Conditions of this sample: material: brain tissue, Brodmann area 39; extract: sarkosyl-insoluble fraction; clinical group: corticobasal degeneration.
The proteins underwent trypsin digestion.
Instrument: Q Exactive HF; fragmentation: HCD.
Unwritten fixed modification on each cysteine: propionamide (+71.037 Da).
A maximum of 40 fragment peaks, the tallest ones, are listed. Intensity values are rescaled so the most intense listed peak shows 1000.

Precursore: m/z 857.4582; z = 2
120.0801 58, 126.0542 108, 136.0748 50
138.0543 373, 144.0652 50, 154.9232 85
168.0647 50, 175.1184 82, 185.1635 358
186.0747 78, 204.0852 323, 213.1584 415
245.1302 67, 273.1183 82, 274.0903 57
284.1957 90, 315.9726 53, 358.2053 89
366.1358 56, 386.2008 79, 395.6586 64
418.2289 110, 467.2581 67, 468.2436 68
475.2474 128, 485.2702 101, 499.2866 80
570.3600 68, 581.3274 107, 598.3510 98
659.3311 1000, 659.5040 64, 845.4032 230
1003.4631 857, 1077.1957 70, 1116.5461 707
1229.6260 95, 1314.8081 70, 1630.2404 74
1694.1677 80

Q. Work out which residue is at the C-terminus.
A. Lysine, K.

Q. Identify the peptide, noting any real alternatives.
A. VIASNILGTGEPSGPSSK
Posterior probability: 99%
Close rivals: none

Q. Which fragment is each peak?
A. 418.2289 y4, 475.2474 y5, 659.3311 y7, 845.4032 y9, 1003.4631 y11, 1116.5461 y12, 1229.6260 y13, 213.1584 b2, 284.1957 b3, 485.2702 b5, 598.3510 b6, 467.2581 b5-H2O, 468.2436 b5-NH3, 581.3274 b6-NH3, 185.1635 a2, 570.3600 a6, 273.1183 int ASN, 386.2008 int IASN

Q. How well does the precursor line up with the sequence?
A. Compared with the calculated m/z (857.4545), the error amounts to +4.3 ppm.